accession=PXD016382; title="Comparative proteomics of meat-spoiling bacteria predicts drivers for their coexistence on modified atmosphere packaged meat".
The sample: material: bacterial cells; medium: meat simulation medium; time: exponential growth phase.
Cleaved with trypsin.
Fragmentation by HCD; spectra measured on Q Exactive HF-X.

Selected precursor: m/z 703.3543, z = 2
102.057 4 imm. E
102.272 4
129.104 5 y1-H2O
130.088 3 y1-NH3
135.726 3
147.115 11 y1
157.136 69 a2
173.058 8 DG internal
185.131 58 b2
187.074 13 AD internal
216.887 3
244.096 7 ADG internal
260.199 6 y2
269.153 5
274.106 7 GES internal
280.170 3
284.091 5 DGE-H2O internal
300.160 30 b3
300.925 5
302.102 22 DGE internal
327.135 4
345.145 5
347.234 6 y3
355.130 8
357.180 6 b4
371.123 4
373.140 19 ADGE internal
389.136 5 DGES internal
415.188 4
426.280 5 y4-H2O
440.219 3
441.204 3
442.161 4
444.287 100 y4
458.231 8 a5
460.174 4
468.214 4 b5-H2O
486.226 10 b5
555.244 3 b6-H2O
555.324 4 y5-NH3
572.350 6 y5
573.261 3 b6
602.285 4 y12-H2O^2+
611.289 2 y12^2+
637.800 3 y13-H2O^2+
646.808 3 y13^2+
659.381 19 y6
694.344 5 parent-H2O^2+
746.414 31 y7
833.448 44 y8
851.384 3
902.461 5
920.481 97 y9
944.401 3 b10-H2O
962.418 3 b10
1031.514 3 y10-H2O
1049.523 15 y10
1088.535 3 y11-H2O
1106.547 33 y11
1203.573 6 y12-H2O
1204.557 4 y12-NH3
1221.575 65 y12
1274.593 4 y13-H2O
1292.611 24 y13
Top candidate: IADGESSSSQPSLK [very strong]
Molecular formula: C57H96N16O25
Theoretical neutral mass: 1404.6733 Da
Explained intensity: 92%
Cleavages seen: 13 of 13
Neutral mass: 1404.694 Da